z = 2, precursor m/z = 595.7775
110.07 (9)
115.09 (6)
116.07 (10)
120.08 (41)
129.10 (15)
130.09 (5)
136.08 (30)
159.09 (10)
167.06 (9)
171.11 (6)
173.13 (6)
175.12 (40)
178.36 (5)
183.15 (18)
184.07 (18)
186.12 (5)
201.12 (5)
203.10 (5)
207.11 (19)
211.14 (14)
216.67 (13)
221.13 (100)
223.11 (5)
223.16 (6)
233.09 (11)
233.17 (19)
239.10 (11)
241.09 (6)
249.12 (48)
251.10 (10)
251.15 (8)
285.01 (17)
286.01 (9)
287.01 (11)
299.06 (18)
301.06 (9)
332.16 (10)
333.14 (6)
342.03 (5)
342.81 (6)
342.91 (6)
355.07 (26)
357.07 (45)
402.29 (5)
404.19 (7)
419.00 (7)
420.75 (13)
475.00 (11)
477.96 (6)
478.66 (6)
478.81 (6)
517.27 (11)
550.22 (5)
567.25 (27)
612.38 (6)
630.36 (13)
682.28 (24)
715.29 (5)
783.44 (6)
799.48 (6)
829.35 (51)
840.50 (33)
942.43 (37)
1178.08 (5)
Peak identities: y1 +R 175.12; y3 +ND 404.19; y4 +Y 567.25; y5 +D 682.28; y6 +F 829.35; y7 +I 942.43; b2 +TF 249.12; y4-NH3 550.22; a2 221.13; imm(F) 120.08; imm(Y) 136.08
Proposed sequence: TFIFDYNDR (secure)
Modifications: none; Formula: C55H75N13O17; Monoisotopic mass: 1189.5404 Da; Explained intensity: 42%; Source protein: Ste11alpha protein (A0A0F7SRD2); Precursor neutral mass: 1189.540 Da; Residues the ladder does not order: T1-F2, N7-D8

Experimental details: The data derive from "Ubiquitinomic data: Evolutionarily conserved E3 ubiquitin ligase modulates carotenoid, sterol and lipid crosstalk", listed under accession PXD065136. This one is from Phaffia rhodozyma. Conditions of this sample: strain: CBS 6938; genotype: wild type; material: cells; time: 12 h culture; extract: K-ε-GG ubiquitin remnant peptide enrichment. The enzyme used for digestion was trypsin. Instrument: Q Exactive HF-X, HCD.